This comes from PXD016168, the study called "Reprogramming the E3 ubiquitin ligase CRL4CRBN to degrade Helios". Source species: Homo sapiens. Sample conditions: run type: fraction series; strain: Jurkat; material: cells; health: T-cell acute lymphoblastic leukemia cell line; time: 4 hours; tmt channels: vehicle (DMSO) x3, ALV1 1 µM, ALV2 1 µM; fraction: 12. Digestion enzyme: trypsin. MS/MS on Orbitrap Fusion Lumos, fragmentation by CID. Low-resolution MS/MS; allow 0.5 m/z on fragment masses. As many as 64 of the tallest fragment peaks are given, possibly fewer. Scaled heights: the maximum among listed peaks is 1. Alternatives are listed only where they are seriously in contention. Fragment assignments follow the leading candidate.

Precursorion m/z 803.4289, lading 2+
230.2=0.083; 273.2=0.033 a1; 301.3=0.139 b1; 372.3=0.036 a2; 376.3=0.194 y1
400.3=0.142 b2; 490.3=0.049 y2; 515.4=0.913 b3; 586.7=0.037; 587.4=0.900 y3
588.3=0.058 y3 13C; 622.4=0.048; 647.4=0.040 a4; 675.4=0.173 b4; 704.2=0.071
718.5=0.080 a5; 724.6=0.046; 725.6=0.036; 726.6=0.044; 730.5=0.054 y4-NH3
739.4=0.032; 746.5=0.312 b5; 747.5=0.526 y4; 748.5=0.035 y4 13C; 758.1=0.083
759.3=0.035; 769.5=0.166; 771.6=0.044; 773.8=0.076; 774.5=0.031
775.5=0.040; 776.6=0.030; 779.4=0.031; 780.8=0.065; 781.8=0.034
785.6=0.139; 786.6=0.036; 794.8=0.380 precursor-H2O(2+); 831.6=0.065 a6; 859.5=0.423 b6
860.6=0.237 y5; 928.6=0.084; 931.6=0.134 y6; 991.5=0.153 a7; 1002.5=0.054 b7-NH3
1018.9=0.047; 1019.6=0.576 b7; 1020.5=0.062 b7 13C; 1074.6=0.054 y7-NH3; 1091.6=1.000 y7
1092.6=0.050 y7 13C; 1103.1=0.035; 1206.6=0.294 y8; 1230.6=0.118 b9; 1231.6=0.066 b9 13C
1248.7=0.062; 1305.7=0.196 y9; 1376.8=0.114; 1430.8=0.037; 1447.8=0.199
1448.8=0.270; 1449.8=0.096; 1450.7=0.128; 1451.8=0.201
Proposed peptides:
* (+229.16)-AVDC(+57.02)ALC(+57.02)PNK(+229.16) (confidence 99%)
Matched intensity: 75%
Backbone bonds with an ion: 9 of 9
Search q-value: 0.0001
Source protein: Peregrin (BRPF1, P55201)
Location: 327-336
Measured neutral mass: 1604.843 Da